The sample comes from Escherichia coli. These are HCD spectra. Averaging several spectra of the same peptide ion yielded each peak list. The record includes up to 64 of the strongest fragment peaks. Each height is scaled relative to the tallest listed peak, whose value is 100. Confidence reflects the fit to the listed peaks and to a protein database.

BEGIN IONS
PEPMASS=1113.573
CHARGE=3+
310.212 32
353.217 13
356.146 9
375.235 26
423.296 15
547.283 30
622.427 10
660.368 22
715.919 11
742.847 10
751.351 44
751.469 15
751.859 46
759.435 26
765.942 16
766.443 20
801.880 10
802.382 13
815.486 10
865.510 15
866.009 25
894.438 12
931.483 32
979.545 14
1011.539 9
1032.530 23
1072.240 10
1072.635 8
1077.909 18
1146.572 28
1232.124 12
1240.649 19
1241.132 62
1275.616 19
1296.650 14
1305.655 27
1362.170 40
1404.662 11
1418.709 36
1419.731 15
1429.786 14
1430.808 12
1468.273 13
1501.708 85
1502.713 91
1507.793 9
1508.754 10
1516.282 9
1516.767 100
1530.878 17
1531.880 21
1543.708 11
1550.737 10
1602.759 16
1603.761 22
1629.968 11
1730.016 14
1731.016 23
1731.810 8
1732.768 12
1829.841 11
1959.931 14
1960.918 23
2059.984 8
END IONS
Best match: AKPVLLEPIM[Oxidation]K[Carboxy]VEVETPEENTGDVIGDLSR
Confidence: 98%
Other contenders: none close
PTMs: oxidation on M10 and carboxylation on K11 | Formula: C144H240N36O52S | Bonds covered: 14 of 29 | From protein: Elongation factor G (fusA, P0A6M8) | Residues: 608-637 | Stretches of unproven order: A1-L6, P8-V14, G22-D23, G26-D27, L28-R30
Explained peaks: 375.235 [y3], 547.283 [y5], 660.368 [y6], 759.435 [y7], 931.483 [y9], 1032.530 [y10], 1146.572 [y11], 1275.616 [y12], 1404.662 [y13], 1501.708 [y14], 1602.759 [y15], 801.880 [y15(2+)], 1731.810 [y16], 622.427 [b6], 751.469 [b7], 742.847 [y14-NH3(2+)], 310.212 [internal PVL], 356.146 [internal PEE], 423.296 [internal PVLL], 802.382 [y15(2+) isotope], 1502.713 [y14 isotope], 1603.761 [y15 isotope]